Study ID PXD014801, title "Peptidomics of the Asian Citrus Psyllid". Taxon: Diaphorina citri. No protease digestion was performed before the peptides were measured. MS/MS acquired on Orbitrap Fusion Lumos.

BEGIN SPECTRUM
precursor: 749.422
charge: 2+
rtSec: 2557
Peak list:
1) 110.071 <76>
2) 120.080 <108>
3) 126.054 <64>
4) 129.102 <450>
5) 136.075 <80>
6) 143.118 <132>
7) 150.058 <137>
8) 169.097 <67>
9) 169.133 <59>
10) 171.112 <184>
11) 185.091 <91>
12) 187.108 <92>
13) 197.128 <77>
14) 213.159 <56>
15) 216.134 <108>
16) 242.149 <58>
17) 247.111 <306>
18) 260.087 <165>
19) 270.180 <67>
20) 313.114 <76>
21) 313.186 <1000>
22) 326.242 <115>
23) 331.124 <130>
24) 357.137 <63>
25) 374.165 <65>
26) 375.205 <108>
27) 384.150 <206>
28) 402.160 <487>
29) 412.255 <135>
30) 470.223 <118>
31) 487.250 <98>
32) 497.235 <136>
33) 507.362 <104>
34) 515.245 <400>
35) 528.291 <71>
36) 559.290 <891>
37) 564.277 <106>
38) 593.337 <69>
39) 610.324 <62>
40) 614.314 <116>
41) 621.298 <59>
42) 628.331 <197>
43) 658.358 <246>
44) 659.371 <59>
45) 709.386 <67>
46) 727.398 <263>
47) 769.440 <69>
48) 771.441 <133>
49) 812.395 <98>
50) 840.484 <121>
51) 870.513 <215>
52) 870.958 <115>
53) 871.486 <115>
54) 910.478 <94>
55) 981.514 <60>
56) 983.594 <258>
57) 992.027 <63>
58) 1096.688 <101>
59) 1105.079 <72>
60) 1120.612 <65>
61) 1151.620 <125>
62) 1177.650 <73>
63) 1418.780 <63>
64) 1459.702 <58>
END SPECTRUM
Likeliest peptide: SGDAAIIVLVPSKPM - 0.99
Mods: none
Chemical formula: C67H116N16O20S
Share of listed intensity explained: 66%
Backbone bonds with an ion: 11 of 14
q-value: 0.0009
Neutral mass: 1496.829 Da
Order taken from the database: S1-D3, P11-S12
Peak identities:
y1	150.058
y2	247.111
y3	375.205
y5	559.290
y6	658.358
y7	771.441
y8	870.513
y9	983.594
b3	260.087
b4	331.124
b5	402.160
b6	515.245
b7	628.331
b8	727.398
b9	840.484
b4-H2O	313.114
b5-H2O	384.150
b6-H2O	497.235
b7-H2O	610.324
b8-H2O	709.386
a5	374.165
a6	487.250
internal VP-CO	169.133
internal PS	185.091
internal VP	197.128
internal IV	213.159
internal SK	216.134
internal PSK	313.186
internal IIV	326.242
internal VPSK	412.255